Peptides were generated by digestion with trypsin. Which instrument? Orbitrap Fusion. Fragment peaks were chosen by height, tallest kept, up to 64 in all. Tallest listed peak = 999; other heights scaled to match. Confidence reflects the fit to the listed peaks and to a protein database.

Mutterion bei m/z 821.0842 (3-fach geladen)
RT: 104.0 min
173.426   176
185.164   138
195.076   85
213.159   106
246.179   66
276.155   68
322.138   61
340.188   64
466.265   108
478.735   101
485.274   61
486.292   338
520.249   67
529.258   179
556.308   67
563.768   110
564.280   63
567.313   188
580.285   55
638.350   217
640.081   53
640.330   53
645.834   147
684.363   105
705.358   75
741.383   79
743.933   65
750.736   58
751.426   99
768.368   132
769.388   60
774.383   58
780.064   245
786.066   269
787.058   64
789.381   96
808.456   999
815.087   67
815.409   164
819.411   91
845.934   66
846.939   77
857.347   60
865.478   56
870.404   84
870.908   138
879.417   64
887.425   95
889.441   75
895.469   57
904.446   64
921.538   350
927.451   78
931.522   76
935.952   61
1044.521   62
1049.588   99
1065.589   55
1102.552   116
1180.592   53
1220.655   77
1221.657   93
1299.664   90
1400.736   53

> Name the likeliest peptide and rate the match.
IVNSAAQGYSSYGNQIGLATGYVK, probability 99%

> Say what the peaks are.
246.179 -> y(2) | 466.265 -> y(4) | 567.313 -> y(5) | 638.350 -> y(6) | 751.426 -> y(7) | 808.456 -> y(8) | 921.538 -> y(9) | 1049.588 -> y(10) | 1220.655 -> y(12) | 889.441 -> y(17)²⁺ | 213.159 -> b(2) | 485.274 -> b(5) | 556.308 -> b(6) | 684.363 -> b(7) | 741.383 -> b(8) | 904.446 -> b(9) | 887.425 -> b(9)-NH3 | 185.164 -> a(2) | 815.087 -> parent-H2O³⁺ | 815.409 -> parent-NH3³⁺ | 322.138 -> internal TGY | 1221.657 -> y(12) M+1

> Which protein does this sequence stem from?
Phosphoribosylformylglycinamidine synthase (ABID13_000083, A0AA41K4U2, Enterocloster citroniae), residues 386 to 409; number of other genes with the same peptide: 1.

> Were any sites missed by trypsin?
Missed sites: 0.